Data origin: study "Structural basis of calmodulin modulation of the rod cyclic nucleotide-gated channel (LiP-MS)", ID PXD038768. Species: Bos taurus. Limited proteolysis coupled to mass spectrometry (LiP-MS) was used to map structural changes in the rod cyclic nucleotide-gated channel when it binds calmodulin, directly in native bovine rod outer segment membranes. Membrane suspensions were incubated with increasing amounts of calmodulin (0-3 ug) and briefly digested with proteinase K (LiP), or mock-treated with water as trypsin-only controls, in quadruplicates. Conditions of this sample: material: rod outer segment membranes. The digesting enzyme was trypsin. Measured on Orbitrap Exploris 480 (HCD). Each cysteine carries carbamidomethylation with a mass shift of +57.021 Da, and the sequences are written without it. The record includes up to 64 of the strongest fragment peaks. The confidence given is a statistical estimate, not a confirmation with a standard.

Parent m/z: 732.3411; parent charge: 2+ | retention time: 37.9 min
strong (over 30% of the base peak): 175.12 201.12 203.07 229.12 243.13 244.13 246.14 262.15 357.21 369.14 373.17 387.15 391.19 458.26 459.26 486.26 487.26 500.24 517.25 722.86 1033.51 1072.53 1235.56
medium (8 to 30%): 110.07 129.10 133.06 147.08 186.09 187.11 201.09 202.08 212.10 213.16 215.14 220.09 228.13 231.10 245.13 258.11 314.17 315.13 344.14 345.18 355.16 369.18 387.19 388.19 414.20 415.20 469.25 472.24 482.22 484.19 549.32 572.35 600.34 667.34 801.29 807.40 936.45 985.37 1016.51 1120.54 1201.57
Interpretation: VEDSPEEESTLTK, probability 99%
Mods: none
Elemental formula: C60H98N14O28
Calculated mass: 1462.6675 Da
Precursor error: +0.1 ppm
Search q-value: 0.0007
Source protein: Hypoxia up-regulated protein 1 (HYOU1, A0A3Q1MJM1)
Position in protein: 611-623
Taxon: Bos taurus
Residues whose order the peaks leave open: V1-E2, S9-K13
Peaks accounted for: y5+ (549.32) | y8+ (936.45) | y9+ (1033.51) | y9++ (517.25) | y10+ (1120.54) | y11+ (1235.56) | b2+ (229.12) | b3+ (344.14) | y1-H2O+ (129.10) | a2+ (201.12)